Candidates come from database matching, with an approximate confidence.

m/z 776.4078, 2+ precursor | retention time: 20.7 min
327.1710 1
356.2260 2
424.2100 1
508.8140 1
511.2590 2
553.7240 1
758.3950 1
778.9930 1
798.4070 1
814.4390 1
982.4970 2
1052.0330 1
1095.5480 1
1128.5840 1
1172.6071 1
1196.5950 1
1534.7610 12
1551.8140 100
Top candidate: KNITNSGVNLSYNK (fairly high)
Modifications: none; Formula: C66H110N20O23; Calculated monoisotopic mass: 1550.8053 Da; Mass error: -2.7 ppm; Bonds covered: 5 of 13; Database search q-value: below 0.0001; From protein: Uncharacterized protein (O30490); Location: 170-183; Taxon: Flavobacterium johnsoniae
Interpreted peaks: 356.2260 [b3]; 511.2590 [y4]; 814.4390 [b8]; 1095.5480 [y10]; 1128.5840 [b11]; 1196.5950 [y11]; 1551.8140 [p]

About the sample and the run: The sample under study is from Flavobacterium johnsoniae. Protease for the digest: trypsin. Note that the instrument was timsTOF Pro.